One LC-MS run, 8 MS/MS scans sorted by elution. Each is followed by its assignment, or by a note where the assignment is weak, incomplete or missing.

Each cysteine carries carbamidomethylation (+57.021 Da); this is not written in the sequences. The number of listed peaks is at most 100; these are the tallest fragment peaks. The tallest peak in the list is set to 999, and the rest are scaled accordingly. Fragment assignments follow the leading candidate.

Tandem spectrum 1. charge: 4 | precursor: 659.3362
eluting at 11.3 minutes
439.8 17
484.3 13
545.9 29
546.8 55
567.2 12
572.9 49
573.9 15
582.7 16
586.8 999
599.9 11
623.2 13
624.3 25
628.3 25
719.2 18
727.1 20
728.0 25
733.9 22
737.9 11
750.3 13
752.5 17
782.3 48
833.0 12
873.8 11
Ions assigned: 545.9 b9(2+)
Best candidate: EQISEYQVLITASDSGSPPLSTRR, weak

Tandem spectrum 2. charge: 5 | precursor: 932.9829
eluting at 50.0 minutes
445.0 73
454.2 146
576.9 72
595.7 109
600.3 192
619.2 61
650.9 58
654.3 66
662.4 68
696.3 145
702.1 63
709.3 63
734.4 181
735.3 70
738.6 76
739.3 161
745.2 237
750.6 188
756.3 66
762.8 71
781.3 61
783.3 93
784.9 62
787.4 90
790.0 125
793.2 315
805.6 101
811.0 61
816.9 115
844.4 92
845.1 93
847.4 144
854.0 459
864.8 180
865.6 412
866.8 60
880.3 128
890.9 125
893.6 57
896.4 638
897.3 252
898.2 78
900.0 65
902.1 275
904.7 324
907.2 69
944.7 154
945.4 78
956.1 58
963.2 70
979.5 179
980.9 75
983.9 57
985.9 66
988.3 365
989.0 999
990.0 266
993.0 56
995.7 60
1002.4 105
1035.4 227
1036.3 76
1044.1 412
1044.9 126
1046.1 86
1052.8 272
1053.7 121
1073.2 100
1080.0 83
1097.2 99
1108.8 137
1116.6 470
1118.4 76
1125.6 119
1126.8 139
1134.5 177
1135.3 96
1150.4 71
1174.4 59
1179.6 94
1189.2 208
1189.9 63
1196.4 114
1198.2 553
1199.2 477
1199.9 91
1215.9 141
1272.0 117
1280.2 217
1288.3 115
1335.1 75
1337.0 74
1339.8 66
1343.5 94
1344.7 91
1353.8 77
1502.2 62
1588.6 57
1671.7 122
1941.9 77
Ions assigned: 600.3 y5, 445.0 y7(2+) +CK, 784.9 y13(2+), 988.3 y16(2+) +SCC, 709.3 b6, 1179.6 b10, 993.0 b16(2+), 1073.2 b17(2+) +C, 1116.6 b18(2+) +S, 1198.2 b19(2+) +Y, 1343.5 b21(2+) +YQ, 896.4 b21(3+), 734.4 b12(2+) or y12(2+), 1215.9 y19(2+) or b29(3+)
Best candidate: CTEGFNVDKKCQCDELCSYYQSCCTDYTAECKPQVTR, strong
Monoisotopic mass: 4659.8838 Da; From protein: Vitronectin (VTN, P04004); Location: 28-64; Residues the ladder does not order: C1-N6, V7-K10, C11-L16, Y20-Q21, S22-C24, T25-E30, C31-K32, P33-R37

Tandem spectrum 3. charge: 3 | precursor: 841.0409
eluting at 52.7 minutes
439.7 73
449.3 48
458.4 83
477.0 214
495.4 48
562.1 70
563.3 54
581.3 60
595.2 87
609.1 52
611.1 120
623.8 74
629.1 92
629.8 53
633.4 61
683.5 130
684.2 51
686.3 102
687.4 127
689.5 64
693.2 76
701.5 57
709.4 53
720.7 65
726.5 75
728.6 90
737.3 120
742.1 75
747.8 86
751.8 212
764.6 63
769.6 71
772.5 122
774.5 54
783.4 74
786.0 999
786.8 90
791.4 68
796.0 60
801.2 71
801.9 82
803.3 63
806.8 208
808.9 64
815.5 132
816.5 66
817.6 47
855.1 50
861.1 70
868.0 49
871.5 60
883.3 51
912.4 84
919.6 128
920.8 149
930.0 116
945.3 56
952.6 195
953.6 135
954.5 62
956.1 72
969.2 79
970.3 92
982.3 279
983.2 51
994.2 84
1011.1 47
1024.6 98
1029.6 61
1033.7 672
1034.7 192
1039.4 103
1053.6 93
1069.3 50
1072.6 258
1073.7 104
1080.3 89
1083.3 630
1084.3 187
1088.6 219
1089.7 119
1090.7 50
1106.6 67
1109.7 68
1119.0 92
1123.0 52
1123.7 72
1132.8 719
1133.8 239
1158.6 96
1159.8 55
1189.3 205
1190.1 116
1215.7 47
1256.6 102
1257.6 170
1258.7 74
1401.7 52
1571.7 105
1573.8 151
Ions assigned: none made
Best candidate: none found

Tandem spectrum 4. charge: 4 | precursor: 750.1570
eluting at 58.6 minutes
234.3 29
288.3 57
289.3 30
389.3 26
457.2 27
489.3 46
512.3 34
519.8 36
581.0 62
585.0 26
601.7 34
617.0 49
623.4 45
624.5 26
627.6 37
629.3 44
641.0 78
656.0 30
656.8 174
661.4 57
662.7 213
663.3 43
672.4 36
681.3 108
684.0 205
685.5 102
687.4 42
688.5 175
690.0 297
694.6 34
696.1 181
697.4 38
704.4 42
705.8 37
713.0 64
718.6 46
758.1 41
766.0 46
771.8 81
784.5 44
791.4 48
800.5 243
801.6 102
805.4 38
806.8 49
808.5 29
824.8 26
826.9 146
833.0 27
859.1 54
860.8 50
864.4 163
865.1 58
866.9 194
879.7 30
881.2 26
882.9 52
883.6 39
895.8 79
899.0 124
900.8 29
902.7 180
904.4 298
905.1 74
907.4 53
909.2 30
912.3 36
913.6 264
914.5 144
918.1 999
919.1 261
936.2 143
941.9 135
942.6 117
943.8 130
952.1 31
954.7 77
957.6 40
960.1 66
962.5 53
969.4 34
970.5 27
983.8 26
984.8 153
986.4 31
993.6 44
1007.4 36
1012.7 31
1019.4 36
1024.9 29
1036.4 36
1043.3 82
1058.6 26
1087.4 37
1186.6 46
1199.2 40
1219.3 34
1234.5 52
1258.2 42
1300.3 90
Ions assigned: 288.3 y2 +IR, 685.5 y6, 800.5 y7 +D, 913.6 y8 +L, 1012.7 y9 +V, 1058.6 b9, 1186.6 b10 +K, 1043.3 b18(2+), 771.8 b20(3+) +LD, 904.4 b24(3+), 941.9 b25(3+) +I, 984.8 b17-18(2+), 801.6 y7+i, 914.5 y8+i
Best candidate: FKPTLSQQQKSPEQQETVLDGNLIIR, strong
Monoisotopic mass: 2996.5931 Da; From protein: Inter-alpha-trypsin inhibitor heavy chain H4 (ITIH4, Q14624); Location: 215-240; Residues the ladder does not order: F1-Q9, S11-T17, G21-I24

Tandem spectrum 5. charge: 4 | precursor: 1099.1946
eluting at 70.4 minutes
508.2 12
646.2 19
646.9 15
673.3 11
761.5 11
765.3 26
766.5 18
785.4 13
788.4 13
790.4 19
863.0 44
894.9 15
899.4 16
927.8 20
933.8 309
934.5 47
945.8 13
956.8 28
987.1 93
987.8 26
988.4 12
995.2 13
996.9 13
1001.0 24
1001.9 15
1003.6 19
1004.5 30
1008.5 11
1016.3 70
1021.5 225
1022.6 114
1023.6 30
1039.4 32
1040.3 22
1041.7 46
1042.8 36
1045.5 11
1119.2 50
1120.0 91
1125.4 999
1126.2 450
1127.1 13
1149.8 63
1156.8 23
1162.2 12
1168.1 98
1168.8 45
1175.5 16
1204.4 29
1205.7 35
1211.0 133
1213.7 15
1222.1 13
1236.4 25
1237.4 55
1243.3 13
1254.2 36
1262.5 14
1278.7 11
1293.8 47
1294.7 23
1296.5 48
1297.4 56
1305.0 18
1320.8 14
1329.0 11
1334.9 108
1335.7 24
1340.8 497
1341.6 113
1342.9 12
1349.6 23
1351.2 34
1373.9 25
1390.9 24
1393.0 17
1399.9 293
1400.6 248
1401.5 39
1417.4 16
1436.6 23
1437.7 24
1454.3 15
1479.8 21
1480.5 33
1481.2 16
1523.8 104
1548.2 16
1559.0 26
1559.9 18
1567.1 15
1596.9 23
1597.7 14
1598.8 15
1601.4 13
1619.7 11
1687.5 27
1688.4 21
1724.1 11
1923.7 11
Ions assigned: 1236.4 y20(2+), 1293.8 y21(2+) +N, 1351.2 y22(2+) +D, 1399.9 y23(2+) +P, 933.8 y23(3+), 987.1 y24(3+) +C, 1687.5 y28(2+), 1125.4 y28(3+), 1168.1 y30(3+) +GA, 765.3 b6, 1021.5 b9 +QGA, 1349.6 b12 +PCA, 1436.6 b13 +S, 1004.5 b9-17, 1022.6 b9+i, 1437.7 b13+i
Best candidate: LYVPYEQGAPCASCPDNCDDGLCTNGCKYEDLYSNCK, strong
Monoisotopic mass: 4392.7473 Da; From protein: Cysteine-rich secretory protein 3 (CRISP3, P54108); Location: 181-217; Residues the ladder does not order: L1-E6, G8-A9, P10-A12, C18-K37

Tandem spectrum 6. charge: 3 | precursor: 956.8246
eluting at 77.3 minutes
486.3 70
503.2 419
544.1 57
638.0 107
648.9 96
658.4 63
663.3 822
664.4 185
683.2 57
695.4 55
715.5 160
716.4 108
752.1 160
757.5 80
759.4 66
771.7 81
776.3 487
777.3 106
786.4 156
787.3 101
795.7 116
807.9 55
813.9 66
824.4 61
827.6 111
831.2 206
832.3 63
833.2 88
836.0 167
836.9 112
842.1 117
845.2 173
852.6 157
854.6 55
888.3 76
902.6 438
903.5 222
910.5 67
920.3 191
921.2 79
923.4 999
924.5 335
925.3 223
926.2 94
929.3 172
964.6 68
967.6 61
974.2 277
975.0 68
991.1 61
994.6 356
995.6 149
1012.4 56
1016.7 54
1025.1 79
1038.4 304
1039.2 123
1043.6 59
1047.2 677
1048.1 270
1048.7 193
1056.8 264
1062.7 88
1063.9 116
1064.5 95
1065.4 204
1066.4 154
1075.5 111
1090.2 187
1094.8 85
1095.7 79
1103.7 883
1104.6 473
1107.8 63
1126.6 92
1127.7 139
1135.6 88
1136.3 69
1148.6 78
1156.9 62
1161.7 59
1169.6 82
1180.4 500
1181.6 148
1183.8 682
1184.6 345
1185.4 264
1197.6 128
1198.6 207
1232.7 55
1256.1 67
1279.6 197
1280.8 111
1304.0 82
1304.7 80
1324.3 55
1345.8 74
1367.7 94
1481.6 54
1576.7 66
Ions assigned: 503.2 y5, 663.3 y6 +C, 776.3 y7 +I, 923.4 y8 +F, 994.6 y9 +A, 1065.4 y10 +A, 1180.4 y11 +D, 1279.6 y12 +V, 1481.6 y14 +DS, 1056.8 y20(2+), 1135.6 y22(2+) +GT, 1161.7 b11, 638.0 b12(2+) +I, 752.1 b14(2+) +LD, 795.7 b15(2+) +S, 902.6 b17(2+) +VD, 1047.2 b20(2+) +AAF, 1103.7 b21(2+) +I, 1183.8 b22(2+) +C, 1304.0 b25(2+) +PGS, 486.3 y5-17, 1576.7 y15-18, 786.4 b15-18(2+), 836.0 b16-18(2+), 964.6 b19-18(2+), 1094.8 b21-18(2+), 664.4 y6+i, 777.3 y7+i, 924.5 y8+i, 995.6 y9+i, 1066.4 y10+i, 1181.6 y11+i, 1280.8 y12+i
Best candidate: LEKEVGTPHGIILDSVDAAFICPGSSR, very strong
Monoisotopic mass: 2867.4487 Da; From protein: Hemopexin (HPX, P02790); Location: 345-371; Residues the ladder does not order: L1-V5, G6-T7, P8-I11, P23-S25, S26-R27

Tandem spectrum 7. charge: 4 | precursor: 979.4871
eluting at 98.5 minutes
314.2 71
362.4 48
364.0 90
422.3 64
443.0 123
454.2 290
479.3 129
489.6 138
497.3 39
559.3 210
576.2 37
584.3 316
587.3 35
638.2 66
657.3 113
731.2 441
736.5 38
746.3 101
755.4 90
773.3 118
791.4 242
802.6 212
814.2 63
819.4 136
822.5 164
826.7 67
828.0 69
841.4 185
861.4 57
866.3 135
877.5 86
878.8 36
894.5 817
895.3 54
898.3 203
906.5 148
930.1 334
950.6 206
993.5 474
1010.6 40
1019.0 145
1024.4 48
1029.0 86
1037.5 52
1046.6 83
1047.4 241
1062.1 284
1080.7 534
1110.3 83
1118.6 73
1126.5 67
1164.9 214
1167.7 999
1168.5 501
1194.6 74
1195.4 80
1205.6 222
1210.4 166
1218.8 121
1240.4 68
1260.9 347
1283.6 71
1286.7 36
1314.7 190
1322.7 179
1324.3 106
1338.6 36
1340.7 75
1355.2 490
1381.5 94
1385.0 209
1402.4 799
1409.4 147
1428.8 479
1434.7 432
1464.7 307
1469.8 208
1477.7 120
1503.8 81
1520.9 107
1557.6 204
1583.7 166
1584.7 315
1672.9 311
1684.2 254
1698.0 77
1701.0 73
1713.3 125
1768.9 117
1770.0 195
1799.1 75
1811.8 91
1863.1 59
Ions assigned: none made
Best candidate: unassigned

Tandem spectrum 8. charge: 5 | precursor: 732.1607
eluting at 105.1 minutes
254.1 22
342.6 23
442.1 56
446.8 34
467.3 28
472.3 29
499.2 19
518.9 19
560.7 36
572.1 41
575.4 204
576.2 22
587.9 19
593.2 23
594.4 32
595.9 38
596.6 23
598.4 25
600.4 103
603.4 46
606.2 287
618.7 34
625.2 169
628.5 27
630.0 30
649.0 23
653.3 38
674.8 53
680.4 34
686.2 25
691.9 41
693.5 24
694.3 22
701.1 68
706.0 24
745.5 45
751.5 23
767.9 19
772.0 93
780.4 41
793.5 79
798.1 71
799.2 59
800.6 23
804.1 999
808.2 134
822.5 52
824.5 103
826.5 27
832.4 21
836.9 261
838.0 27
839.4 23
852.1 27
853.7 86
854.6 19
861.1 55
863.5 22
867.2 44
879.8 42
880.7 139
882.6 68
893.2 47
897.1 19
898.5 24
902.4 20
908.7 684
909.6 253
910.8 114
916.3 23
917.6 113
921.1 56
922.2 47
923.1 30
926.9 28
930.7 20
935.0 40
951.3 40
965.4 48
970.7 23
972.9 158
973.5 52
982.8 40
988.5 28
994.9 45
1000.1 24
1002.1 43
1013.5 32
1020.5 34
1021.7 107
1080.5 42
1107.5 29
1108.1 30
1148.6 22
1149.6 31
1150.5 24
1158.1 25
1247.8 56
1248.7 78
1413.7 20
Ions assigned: 824.5 y13(2+), 908.7 y15(2+) +PA, 972.9 y16(2+) +Q, 1021.7 y17(2+) +V, 804.1 y21(3+), 836.9 y22(3+) +V, 593.2 b5, 793.5 b7 +EA, 1020.5 b9 +VQ, 1149.6 b10 +E, 1248.7 b11 +V, 625.2 b11(2+), 808.2 b15(2+), 653.3 y5-18, 575.4 b10(2+) or b5-18, 1150.5 b10+i
Best candidate: ECVGFEAVQEVPVGLVQPASATLYDYYNPERR, strong
Monoisotopic mass: 3655.7617 Da; Residues the ladder does not order: E1-F5, E6-A7, V8-Q9, P12-L15, P18-A19, S20-R32

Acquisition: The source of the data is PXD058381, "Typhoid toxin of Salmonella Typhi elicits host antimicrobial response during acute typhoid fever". Origin (species): Homo sapiens. Plasma immunodepleted of 14 abundant proteins (MARS-14), acetone precipitated, S-Trap trypsin digestion; nanoLC (125 min gradient, C18) on Orbitrap Elite, label-free quantification with MaxQuant. Experimental condition: material: blood plasma, immunodepleted of 14 abundant proteins. The protease used was trypsin. Fragmentation was carried out by CID, with LTQ Orbitrap Elite as the instrument. Expect fragment mass errors of up to 0.5 m/z.